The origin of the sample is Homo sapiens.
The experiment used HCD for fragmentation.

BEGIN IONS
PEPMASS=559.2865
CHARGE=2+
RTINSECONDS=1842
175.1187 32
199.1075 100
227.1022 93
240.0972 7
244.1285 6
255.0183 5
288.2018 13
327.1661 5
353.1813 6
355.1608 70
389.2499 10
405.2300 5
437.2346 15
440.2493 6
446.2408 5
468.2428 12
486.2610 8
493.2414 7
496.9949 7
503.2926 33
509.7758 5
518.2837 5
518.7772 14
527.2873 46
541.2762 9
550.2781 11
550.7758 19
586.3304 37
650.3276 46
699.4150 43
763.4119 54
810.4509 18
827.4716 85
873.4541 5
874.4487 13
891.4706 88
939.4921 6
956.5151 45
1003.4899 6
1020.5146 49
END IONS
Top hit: PEQLM[Oxidation]NTLR
Estimated confidence: 99%
Formula: C46H80N14O16S
Monoisotopic mass: 1116.5597 Da
Mass error: -1.2 ppm
Share of listed intensity explained: 90%
Cleavages seen: 8 of 8
Protein match: DNA-directed RNA polymerase II subunit RPB2 (POLR2B, P30876)
Residues the ladder does not order: none
Ions assigned: {"175.1187": "y_1", "199.1075": "a_2", "227.1022": "b_2", "288.2018": "y_2", "327.1661": "a_3", "355.1608": "b_3", "389.2499": "y_3", "437.2346": "y_7-H2O^2+", "440.2493": "a_4", "446.2408": "y_7^2+", "468.2428": "b_4", "486.2610": "y_4-NH3", "503.2926": "y_4", "527.2873": "precursor-CH4SO^2+", "550.2781": "precursor-H2O^2+", "550.7758": "precursor-NH3^2+", "586.3304": "y_5-CH4SO", "650.3276": "y_5", "699.4150": "y_6-CH4SO", "763.4119": "y_6", "827.4716": "y_7-CH4SO", "873.4541": "y_7-H2O", "874.4487": "y_7-NH3", "891.4706": "y_7", "956.5151": "y_8-CH4SO", "1003.4899": "y_8-NH3", "1020.5146": "y_8"}